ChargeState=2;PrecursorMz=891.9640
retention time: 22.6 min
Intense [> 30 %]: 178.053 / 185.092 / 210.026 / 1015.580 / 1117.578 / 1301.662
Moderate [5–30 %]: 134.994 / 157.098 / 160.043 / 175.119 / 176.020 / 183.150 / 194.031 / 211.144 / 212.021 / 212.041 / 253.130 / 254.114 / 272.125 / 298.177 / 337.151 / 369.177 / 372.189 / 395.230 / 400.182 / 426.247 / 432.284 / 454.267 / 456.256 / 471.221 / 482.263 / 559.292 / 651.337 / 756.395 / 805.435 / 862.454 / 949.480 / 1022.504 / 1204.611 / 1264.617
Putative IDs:
  SPSPLPSPASGPGPGAPGPR: very strong
Mods: none
Molecular formula: C78H123N23O25
Calculated mass: 1781.9060 Da
Error: +4.1 ppm
Matched intensity: 53%
Observed mass: 1781.913 Da
Assigned peaks:
ion	m/z
a2	157.098
y1	175.119
int(PL-CO)	183.150
b2	185.092
int(PL)	211.144
b3-H2O	254.114
b3	272.125
int(SPL)	298.177
b4	369.177
int(PSPL)	395.230
y4	426.247
a5	454.267
b5	482.263
y13++	559.292
y15++	651.337
y9	805.435
y10	862.454
y11	949.480
y13	1117.578
y14	1204.611
y15	1301.662

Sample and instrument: The biological material was derived from Homo sapiens. Recorded for this sample: run type: fraction series; material: post-mortem brain tissue; clinical group: dementia; fraction: ERLIC fraction 05. Fragmented using HCD.